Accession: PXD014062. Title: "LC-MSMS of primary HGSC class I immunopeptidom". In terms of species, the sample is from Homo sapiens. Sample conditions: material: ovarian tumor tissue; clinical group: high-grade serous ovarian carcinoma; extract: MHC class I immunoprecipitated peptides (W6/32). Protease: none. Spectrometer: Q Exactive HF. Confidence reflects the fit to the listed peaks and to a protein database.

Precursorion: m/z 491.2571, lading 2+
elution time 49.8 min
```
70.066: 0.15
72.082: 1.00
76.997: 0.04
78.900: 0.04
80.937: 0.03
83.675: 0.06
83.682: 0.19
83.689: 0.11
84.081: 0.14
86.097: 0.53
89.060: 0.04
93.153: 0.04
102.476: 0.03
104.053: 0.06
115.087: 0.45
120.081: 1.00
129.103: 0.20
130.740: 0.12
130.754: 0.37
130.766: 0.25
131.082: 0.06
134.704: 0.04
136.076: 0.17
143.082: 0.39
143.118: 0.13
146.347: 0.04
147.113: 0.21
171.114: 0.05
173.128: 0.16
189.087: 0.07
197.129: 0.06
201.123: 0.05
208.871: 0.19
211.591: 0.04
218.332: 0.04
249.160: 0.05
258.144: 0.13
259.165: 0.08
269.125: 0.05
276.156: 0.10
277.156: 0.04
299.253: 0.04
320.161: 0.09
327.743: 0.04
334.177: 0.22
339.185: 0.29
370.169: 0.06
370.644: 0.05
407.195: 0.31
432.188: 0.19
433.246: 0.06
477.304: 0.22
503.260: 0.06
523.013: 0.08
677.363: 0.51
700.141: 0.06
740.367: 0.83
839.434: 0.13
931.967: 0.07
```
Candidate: AAVGYIMEK
Match confidence: almost certain
Mods: none
Mass error: -0.5 ppm
Intensity explained: 52%
Backbone bonds with an ion: 5 of 8
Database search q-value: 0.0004
Species: Homo sapiens
Assignments:
```
70.066: 0.15 = ?
72.082: 1.00 = immonium V
76.997: 0.04 = ?
78.900: 0.04 = ?
80.937: 0.03 = ?
83.675: 0.06 = ?
83.682: 0.19 = ?
83.689: 0.11 = ?
84.081: 0.14 = immonium K-NH3
86.097: 0.53 = immonium L/I
89.060: 0.04 = ?
93.153: 0.04 = ?
102.476: 0.03 = ?
104.053: 0.06 = immonium M
115.087: 0.45 = a2
120.081: 1.00 = ?
129.103: 0.20 = y1-H2O
130.740: 0.12 = ?
130.754: 0.37 = ?
130.766: 0.25 = ?
131.082: 0.06 = ?
134.704: 0.04 = ?
136.076: 0.17 = immonium Y
143.082: 0.39 = b2
143.118: 0.13 = AV-CO internal
146.347: 0.04 = ?
147.113: 0.21 = y1
171.114: 0.05 = AV internal
173.128: 0.16 = ?
189.087: 0.07 = ?
197.129: 0.06 = ?
201.123: 0.05 = ?
208.871: 0.19 = ?
211.591: 0.04 = ?
218.332: 0.04 = ?
249.160: 0.05 = YI-CO internal
258.144: 0.13 = y2-H2O
259.165: 0.08 = ?
269.125: 0.05 = ?
276.156: 0.10 = y2
277.156: 0.04 = YI internal
299.253: 0.04 = ?
320.161: 0.09 = VGY internal
327.743: 0.04 = ?
334.177: 0.22 = GYI internal
339.185: 0.29 = ?
370.169: 0.06 = ?
370.644: 0.05 = ?
407.195: 0.31 = y3
432.188: 0.19 = ?
433.246: 0.06 = VGYI internal
477.304: 0.22 = ?
503.260: 0.06 = y4-NH3
523.013: 0.08 = ?
677.363: 0.51 = ?
700.141: 0.06 = ?
740.367: 0.83 = y6
839.434: 0.13 = y7
931.967: 0.07 = ?
```